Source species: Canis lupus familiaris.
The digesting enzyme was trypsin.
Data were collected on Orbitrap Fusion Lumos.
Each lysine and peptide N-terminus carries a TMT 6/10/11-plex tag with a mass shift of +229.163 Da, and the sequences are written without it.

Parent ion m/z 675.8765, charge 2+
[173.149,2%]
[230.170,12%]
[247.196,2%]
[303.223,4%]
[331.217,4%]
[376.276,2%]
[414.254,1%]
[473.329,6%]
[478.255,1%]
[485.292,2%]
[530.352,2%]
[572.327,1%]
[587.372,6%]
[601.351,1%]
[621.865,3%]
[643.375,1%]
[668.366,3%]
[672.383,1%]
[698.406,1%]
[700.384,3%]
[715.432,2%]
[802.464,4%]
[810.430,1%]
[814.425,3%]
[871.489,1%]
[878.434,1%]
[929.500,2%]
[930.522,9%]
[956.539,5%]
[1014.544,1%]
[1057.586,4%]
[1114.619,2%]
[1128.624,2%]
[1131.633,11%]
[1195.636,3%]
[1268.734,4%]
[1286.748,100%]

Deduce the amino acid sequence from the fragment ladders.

The neutral mass is 1349.738 Da for the 2+ precursor at m/z 675.8765.

y ions in order from the C-terminus, measured from water plus a proton (19.018):
y1 376.276: +357.258 = K(+229.16)
y2 473.329: +97.053 = P
y3 530.352: +57.023 = G
y4 587.372: +57.020 = G
y5 715.432: +128.060 = Q
y6 802.464: +87.032 = S
Taking the last y ion from MH+ leaves 548.28 = an unassigned stretch

Beginning at a proton (1.007), read the b ions from the N-terminus:
b1 331.217: +330.210 = T with the terminal +229.16
b2 478.255: +147.038 = M(+15.99)
b 878.434: +400.179 = an unassigned stretch
Step from the final b ion to the whole peptide (MH+ - H2O): 454.30 = a gap that fits K(+229.16) + P (order open)

Given the precursor mass, the b ion at 478.255 and the y ion at 802.464 break bonds that are 71.03 apart: A

It matches TM[Oxidation]ASQGGPK, which is 1349.738 Da by calculation.

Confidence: very high
Explained peaks: {"tag ion": 230.170, "a(1)": 303.223, "b(1)": 331.217, "y(1)": 376.276, "b(2)-CH4SO": 414.254, "y(2)": 473.329, "b(2)": 478.255, "b(3)-CH4SO": 485.292, "y(3)": 530.352, "b(4)-CH4SO": 572.327, "y(4)": 587.372, "y(5)-NH3": 698.406, "b(5)-CH4SO": 700.384, "y(5)": 715.432, "y(6)": 802.464, "b(7)-CH4SO": 814.425, "b(7)": 878.434, "y(8)-CH4SO": 956.539}